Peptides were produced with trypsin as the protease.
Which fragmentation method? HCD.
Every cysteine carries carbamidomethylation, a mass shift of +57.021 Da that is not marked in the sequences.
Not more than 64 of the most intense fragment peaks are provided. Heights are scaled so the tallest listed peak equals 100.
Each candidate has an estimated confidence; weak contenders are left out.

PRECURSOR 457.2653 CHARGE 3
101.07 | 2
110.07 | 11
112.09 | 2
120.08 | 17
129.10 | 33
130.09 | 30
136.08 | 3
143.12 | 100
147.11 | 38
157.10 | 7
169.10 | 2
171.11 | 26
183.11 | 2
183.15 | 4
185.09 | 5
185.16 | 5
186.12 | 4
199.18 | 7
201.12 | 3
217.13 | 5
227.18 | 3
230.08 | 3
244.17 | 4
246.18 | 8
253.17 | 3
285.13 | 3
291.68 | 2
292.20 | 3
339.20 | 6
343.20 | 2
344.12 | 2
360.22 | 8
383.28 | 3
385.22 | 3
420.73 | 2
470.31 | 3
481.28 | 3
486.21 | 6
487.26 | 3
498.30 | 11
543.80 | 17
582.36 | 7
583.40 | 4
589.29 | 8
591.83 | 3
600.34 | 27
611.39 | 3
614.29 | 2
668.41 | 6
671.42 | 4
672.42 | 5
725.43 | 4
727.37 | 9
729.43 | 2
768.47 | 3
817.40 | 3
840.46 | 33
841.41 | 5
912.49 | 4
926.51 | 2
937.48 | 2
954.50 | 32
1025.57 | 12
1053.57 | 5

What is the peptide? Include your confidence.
{"AVILRDIGGDNVK": "99%"}

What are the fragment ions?
147.11 y1, 246.18 y2, 360.22 y3, 589.29 y6, 817.40 y8, 487.26 y9^2, 543.80 y10^2, 600.34 y11^2, 171.11 b2, 668.41 b6, 129.10 y1-H2O, 130.09 y1-NH3, 343.20 y3-NH3, 591.83 y11-NH3^2, 143.12 a2, 199.18 IL-CO internal, 227.18 IL internal, 230.08 DN internal, 344.12 GGDN internal, 383.28 ILR internal, 385.22 LRD internal, 498.30 ILRD internal, 112.09 imm(R-NH3)

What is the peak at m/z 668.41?
The signal at m/z 668.41 corresponds to b6, namely the first 6 residues (AVILRD), charge 1+.

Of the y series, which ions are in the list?
y1, y2, y3, y6, y8, y9, y10 and y11.

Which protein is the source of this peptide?
Hephaestin (Heph, Q9Z0Z4), residues 1081 to 1093.

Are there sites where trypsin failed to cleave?
1 missed: after R5.